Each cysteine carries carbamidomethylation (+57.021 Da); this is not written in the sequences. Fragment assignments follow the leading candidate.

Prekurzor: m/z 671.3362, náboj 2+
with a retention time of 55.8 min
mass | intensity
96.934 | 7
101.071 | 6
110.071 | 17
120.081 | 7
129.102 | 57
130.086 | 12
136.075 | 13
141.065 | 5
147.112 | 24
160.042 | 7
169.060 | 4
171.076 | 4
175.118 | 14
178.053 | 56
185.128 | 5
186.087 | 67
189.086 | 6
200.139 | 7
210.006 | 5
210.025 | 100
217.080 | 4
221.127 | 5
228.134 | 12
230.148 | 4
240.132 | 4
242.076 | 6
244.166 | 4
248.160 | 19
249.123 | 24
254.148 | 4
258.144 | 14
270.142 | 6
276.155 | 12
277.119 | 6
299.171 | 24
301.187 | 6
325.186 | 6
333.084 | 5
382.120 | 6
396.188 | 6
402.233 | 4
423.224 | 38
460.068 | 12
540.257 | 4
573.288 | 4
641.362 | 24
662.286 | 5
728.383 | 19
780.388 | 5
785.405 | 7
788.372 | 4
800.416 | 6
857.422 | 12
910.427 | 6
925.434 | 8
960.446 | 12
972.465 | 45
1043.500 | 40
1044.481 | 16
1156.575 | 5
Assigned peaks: 129.102 is y1-H2O | 130.086 is y1-NH3 | 147.112 is y1 | 169.060 is b2-NH3 | 186.087 is b2 | 240.132 is int PAA | 244.166 is y2 | 299.171 is b3 | 301.187 is y3 | 402.233 is y4 | 641.362 is y7 | 728.383 is y8 | 857.422 is y9 | 972.465 is y10 | 1043.500 is y11 | 1156.575 is y12
Interpretation: ANLADESPAATGPK (99%)
Molecular formula: C56H92N16O22
Theoretical neutral mass: 1340.6572 Da
Mass error: +0.5 ppm
Matched intensity: 40%
Protein match: Protein LTV1 homolog (LTV1, Q7KN79)
Residues: 405-418
Species: Drosophila melanogaster
Order taken from the database: A1-N2, P8-A10

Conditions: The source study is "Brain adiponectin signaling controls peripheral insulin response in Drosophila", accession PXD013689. Sample source (organism): Drosophila melanogaster. Sample details: material: whole larvae lysate; extract: anti-Myc immunoprecipitation. Protein digestion was performed with trypsin. These spectra were measured on Q Exactive.